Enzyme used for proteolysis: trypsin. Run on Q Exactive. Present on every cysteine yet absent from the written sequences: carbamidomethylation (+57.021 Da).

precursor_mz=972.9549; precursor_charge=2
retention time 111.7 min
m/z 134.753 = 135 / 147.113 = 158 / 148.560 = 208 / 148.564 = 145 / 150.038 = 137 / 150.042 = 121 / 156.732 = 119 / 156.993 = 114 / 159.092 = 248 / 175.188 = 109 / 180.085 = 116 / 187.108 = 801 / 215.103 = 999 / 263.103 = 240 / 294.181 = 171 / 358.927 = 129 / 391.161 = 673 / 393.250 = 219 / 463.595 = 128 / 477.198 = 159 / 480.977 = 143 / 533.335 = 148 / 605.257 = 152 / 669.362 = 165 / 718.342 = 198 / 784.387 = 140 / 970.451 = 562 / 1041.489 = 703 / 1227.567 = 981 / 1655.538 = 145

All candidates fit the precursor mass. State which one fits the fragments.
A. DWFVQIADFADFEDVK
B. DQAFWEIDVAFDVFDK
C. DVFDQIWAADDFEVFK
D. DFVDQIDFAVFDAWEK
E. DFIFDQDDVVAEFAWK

The answer is C.

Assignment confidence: high
Peaks accounted for:
m/z 147.113: y(1)
m/z 294.181: y(2)
m/z 393.250: y(3)
m/z 669.362: y(5)
m/z 784.387: y(6)
m/z 970.451: y(8)
m/z 1041.489: y(9)
m/z 1227.567: y(10)
m/z 215.103: b(2)
m/z 477.198: b(4)
m/z 605.257: b(5)
m/z 718.342: b(6)
m/z 187.108: a(2)
m/z 263.103: int FD
m/z 391.161: int FDQ
m/z 159.092: imm W